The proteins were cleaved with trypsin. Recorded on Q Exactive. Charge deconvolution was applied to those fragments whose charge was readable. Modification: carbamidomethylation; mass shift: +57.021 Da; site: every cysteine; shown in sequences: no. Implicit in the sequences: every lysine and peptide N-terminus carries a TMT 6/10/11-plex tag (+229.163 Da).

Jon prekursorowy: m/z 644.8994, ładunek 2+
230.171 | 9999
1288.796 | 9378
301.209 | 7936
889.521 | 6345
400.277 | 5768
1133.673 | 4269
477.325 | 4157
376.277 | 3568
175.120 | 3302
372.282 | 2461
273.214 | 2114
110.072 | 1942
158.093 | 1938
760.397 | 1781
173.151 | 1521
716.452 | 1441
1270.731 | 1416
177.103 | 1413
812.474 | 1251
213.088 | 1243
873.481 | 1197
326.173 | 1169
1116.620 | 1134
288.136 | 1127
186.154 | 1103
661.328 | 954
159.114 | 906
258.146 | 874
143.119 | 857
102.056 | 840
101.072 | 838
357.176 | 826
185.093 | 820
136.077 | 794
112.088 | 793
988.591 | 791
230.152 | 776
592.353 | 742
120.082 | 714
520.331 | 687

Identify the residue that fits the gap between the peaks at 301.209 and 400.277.
It works out to 99.068, which fits valine (V) (residue mass 99.068).

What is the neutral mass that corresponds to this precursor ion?
Result 1287.784 Da; calc: (m/z − 1.00728) × 2.

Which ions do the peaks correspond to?
y1 at 376.277; y2 at 477.325; y3 at 592.353; y6 at 889.521; y7 at 988.591; b1 at 301.209; b2 at 400.277; b6 at 812.474; a1 at 273.214; a2 at 372.282; precursor at 1288.796; cleaved tag at 230.171

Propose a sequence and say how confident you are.
#1 AVPSLDTK (confidence 0.99)

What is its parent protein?
2-hydroxychromene-2-carboxylate isomerase (H16_A0173, Q0KF96), residues 206 to 213.

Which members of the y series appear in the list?
y1, y2, y3, y6 and y7.